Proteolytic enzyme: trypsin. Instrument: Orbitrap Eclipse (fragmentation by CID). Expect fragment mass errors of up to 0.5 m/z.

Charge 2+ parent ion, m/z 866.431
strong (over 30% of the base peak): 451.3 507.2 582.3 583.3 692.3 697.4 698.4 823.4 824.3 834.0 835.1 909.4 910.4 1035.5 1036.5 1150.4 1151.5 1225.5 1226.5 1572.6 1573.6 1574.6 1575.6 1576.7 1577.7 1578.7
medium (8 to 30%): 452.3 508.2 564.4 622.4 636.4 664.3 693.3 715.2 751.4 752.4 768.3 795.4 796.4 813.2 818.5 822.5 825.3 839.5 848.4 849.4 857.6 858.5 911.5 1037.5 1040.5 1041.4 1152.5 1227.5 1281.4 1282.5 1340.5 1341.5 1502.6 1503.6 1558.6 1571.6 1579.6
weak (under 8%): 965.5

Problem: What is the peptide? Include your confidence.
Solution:
1. [+304.2071]-SDGQMPDDMK[+304.2071] - 99%

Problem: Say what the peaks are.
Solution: y1 451.3; y1 M+1 452.3; b2 507.2; b2 M+1 508.2; b3 or y2-H2O 564.4; y2 582.3; y2 M+1 583.3; a4 664.3; b4 692.3; b4 M+1 693.3; y3 697.4; y3 M+1 698.4; y4-NH3 or a5 795.4; b5 823.4; b5 M+1 824.3; prec-H2O 2+ 857.6; y5 909.4; y5 M+1 910.4; b7 1035.5; b7 M+1 1036.5; y6 1040.5; y6 M+1 1041.4; b8 1150.4; b8 M+1 1151.5; y8 1225.5; y8 M+1 1226.5; b9 1281.4; y9 1340.5; y9 M+1 1341.5